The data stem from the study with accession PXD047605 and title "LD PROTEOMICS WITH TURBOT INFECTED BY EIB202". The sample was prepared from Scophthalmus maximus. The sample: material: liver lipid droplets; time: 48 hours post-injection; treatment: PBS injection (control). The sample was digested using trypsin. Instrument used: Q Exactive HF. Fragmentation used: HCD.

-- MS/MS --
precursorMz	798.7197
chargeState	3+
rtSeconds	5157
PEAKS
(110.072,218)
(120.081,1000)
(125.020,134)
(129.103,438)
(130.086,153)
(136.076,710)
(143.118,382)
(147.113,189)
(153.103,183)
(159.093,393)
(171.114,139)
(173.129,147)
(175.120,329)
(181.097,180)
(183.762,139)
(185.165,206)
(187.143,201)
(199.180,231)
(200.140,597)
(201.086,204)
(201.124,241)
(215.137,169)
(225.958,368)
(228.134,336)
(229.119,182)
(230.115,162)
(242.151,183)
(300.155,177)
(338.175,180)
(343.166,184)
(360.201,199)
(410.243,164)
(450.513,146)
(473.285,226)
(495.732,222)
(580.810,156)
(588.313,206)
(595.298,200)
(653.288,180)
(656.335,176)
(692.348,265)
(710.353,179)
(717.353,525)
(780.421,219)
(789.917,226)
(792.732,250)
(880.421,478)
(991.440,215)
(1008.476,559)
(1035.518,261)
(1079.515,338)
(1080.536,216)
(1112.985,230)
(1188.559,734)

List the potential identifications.
NLDMDSIVAEVKAQYEDIANR [0.90]

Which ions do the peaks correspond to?
y1+: 175.12
y3+: 360.20
y4+: 473.29
y5+: 588.31
y6+: 717.35
y7+: 880.42
y8+: 1008.48
y9+: 1079.52
b2+: 228.13
b3+: 343.17
y10-H2O++: 595.30
a2+: 200.14
prec-H2O+++: 792.73
internal VAE: 300.16
immonium Y: 136.08